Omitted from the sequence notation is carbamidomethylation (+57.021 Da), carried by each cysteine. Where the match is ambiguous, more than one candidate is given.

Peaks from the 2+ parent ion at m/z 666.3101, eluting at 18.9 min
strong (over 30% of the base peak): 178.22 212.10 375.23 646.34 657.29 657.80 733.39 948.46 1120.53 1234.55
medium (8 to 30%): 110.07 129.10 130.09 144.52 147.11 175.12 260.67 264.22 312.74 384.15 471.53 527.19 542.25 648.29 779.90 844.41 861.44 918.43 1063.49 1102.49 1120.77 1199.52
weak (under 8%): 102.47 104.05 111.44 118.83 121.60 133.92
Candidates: {"PNGDSQSGVDSLR": 0.90}
Mods: none
Formula: C52H86N18O23
Theoretical neutral mass: 1330.6113 Da
Error: -4.3 ppm
Matched intensity: 72%
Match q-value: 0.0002
Specificity: one end was not made by the enzyme
Ions assigned:
175.12,y1
375.23,y3
646.34,y6
733.39,y7
861.44,y8
948.46,y9
1063.49,y10
1120.53,y11
1234.55,y12
212.10,b2
384.15,b4
844.41,y8-NH3
1102.49,y11-H2O
657.29,p-H2O^2+
657.80,p-NH3^2+

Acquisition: The sample: run type: standard; material: synthetic tryptic peptide pool. How were the spectra acquired? On Orbitrap Fusion ETD, using HCD. The peptides are synthetic standards.